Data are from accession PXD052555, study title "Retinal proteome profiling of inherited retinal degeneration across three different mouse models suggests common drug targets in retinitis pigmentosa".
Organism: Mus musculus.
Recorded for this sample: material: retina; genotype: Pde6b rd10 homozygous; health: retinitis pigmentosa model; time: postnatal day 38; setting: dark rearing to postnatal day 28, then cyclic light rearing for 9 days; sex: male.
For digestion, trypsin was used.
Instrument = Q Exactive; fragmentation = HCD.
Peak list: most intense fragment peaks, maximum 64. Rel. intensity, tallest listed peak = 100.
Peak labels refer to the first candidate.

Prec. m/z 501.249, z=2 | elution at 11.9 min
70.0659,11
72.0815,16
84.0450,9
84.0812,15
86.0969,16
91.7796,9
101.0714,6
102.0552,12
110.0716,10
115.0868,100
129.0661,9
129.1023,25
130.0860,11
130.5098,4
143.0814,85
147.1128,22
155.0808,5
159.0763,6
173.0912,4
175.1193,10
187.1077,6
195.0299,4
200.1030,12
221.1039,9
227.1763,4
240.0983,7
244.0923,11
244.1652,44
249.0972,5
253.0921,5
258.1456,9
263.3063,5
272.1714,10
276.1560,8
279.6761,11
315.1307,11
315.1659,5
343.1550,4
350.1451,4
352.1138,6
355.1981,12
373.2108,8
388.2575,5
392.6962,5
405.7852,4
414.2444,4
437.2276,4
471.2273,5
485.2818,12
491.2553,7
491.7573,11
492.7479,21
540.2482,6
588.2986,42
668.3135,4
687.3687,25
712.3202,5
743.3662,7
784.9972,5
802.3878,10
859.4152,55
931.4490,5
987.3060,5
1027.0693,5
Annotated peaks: imm. P at 70.0659, imm. V at 72.0815, imm. E-H2O at 84.0450, imm. K-NH3 at 84.0812, imm. Q at 101.0714, imm. E at 102.0552, a2 at 115.0868, int AG at 129.0661, y1-H2O at 129.1023, y1-NH3 at 130.0860, b2 at 143.0814, y1 at 147.1128, int VS at 187.1077, b3 at 200.1030, int AGD at 244.0923, y2 at 244.1652, b4 at 315.1307, int VSQ at 315.1659, y3-H2O at 355.1981, y3 at 373.2108, y7-H2O++ at 392.6962, y5 at 588.2986, y6 at 687.3687, y7 at 802.3878, y8 at 859.4152
Ranked matches:
#1 AAGDVSQEPK: secure
Molecular formula: C41H68N12O17
Explained intensity: 68%
Bond coverage: 7 of 9
From protein: High mobility group nucleosome-binding domain-containing protein 5 (Hmgn5, Q9JL35)
Location: 6-15
Order taken from the database: S6-Q7